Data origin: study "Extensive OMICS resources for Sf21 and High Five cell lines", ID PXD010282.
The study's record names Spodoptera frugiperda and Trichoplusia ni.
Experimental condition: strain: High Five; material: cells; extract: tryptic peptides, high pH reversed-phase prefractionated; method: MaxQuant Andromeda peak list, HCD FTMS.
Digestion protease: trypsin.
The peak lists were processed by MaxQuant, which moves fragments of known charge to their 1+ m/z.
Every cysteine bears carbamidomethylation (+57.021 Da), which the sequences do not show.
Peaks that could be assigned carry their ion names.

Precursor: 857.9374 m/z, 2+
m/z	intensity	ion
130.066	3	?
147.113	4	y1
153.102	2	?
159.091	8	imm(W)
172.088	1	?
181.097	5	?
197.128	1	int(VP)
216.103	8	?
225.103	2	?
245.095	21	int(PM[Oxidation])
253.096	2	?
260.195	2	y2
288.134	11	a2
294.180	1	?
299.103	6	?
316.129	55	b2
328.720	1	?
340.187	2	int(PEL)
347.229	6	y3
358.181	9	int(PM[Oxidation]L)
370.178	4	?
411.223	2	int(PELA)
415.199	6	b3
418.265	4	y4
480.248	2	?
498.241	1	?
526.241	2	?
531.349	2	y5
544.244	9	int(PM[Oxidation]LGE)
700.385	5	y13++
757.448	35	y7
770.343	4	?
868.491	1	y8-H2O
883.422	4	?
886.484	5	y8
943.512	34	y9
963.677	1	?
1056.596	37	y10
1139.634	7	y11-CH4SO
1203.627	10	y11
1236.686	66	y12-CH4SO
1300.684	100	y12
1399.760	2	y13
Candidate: WEVPM[Oxidation]LGEPELASLK, 99%
Mods: oxidation on M5
Calculated monoisotopic mass: 1713.8648 Da
Matched intensity: 90%
Source protein: Bifunctional glutamate/proline--tRNA ligase (LOC113498448, A0A7E5W0U1)
Species: Trichoplusia ni
Observed mass: 1713.860 Da